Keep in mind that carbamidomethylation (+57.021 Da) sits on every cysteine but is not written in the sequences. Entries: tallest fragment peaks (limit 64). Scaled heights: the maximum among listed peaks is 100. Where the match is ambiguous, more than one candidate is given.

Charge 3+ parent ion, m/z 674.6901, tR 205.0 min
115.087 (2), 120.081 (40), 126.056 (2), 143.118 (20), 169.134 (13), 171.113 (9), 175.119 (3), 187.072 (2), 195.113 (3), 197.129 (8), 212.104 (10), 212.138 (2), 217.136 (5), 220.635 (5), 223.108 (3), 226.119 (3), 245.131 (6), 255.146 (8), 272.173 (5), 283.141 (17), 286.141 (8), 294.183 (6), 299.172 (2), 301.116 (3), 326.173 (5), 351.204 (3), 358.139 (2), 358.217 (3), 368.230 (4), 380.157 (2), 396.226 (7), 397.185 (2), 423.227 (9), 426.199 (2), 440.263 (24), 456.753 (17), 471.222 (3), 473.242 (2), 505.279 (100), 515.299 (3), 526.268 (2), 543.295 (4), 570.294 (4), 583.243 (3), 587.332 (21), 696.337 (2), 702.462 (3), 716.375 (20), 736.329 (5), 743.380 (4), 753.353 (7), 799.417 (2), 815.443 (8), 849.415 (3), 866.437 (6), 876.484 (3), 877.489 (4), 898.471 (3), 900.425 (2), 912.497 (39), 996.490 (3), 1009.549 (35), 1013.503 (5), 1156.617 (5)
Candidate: GIDANPNALFPPVEFPAPR
Match confidence: 0.99
Calculated mass: 2021.0371 Da
Error: +5.6 ppm
Intensity explained: 90%
Source protein: Fatty acid synthase (FASN, P49327)
Protein's organism: Homo sapiens
Order not fixed by the main ion series: G1-I2, A4-N5, P6-A8, P16-A17
Assignments:
ion	m/z
F immonium	120.081
a(2)	143.118
internal PV-CO	169.134
b(2)	171.113
y(1)	175.119
internal DA	187.072
internal PP	195.113
internal PV	197.129
internal NP	212.104
internal FP-CO	217.136
y(4)++	220.635
internal FP	245.131
y(2)-NH3	255.146
y(2)	272.173
internal ANP	283.141
b(3)	286.141
internal PPV	294.183
internal NAL	299.172
internal DAN	301.116
internal PVE	326.173
internal LFP	358.217
internal PNAL	396.226
internal ANPN	397.185
internal PPVE	423.227
y(4)	440.263
y(8)++	456.753
b(5)	471.222
internal PVEF	473.242
y(9)++	505.279
internal PNALF	543.295
internal PPVEF	570.294
y(5)	587.332
y(6)	716.375
b(8)-NH3	736.329
b(8)	753.353
y(7)	815.443
b(9)-NH3	849.415
b(9)	866.437
y(8)	912.497
b(10)-NH3	996.490
y(9)	1009.549
b(10)	1013.503
y(10)	1156.617

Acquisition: The specimen is from Homo sapiens. The technique used to fragment the peptides was HCD.